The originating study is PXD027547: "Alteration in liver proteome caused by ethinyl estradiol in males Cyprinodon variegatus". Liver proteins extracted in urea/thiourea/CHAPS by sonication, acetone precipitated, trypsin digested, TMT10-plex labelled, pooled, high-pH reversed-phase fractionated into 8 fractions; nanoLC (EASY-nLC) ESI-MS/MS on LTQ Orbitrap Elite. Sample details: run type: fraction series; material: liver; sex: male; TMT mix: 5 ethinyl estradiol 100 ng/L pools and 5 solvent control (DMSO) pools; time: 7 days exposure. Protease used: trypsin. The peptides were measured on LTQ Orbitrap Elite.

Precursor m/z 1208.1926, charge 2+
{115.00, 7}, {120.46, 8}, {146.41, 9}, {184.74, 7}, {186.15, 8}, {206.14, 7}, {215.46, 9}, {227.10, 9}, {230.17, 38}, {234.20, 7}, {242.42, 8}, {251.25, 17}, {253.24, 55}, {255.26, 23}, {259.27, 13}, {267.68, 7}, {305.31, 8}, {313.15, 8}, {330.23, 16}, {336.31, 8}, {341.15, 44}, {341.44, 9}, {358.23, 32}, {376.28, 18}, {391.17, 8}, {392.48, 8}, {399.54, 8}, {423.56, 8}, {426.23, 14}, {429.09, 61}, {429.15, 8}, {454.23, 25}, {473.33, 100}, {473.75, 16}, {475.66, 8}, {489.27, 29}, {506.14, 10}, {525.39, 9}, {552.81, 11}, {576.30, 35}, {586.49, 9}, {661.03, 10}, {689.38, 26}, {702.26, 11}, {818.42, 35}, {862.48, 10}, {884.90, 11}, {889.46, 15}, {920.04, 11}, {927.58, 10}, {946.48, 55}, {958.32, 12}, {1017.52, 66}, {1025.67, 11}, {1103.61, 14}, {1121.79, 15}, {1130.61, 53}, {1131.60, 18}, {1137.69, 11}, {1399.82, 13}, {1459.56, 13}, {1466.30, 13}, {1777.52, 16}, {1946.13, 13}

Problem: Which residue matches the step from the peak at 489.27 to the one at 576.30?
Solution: Difference 87.03, in line with serine (S) (residue mass 87.03).

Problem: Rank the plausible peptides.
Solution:
1. [+229.1629]-QMSLEAGALPENIVFLPK[+229.1629] (0.99)

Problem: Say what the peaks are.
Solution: 230.17 tag ion; 330.23 a1; 341.15 internal-PEN; 358.23 b1; 376.28 y1; 454.23 internal-LPEN; 473.33 y2; 489.27 b2; 576.30 b3; 689.38 b4; 818.42 b5; 889.46 b6; 946.48 b7; 1017.52 b8; 1130.61 b9